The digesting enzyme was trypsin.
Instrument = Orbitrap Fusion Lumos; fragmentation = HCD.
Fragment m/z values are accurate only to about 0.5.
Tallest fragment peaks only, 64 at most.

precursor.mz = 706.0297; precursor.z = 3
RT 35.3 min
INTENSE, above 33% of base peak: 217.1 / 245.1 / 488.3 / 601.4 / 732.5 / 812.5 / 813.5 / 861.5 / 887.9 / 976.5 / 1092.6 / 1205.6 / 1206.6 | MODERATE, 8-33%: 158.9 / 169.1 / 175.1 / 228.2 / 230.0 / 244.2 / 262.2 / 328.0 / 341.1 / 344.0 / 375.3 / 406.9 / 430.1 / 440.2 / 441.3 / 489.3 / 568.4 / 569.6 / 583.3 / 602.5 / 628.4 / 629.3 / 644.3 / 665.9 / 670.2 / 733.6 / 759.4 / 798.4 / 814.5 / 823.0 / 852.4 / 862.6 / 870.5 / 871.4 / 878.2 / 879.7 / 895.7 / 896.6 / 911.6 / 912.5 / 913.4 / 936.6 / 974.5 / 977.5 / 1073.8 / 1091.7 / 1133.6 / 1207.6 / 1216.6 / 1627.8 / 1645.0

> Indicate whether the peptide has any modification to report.
None to report.

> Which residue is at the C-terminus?
That is arginine (R).

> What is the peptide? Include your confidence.
IMVKPNEVNDDEMILLSR
How sure: high, 99%
Runners-up: none

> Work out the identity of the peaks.
y1: 175.1
a2: 217.1
y2-H2O: 244.2
b2: 245.1
y2: 262.2
y3: 375.3
b7++: 406.9
y4: 488.3
y4 isotope: 489.3
y5: 601.4
y5 isotope: 602.5
b11++: 628.4
y6: 732.5
y6 isotope: 733.6
b7: 812.5
b7 isotope: 813.5
y14++: 823.0
y7: 861.5
y7 isotope: 862.6
b8: 911.6
b8 isotope: 912.5
y16++: 936.6
y8: 976.5
y8 isotope: 977.5
y9: 1091.7
y10: 1205.6
y10 isotope: 1206.6
y14-NH3: 1627.8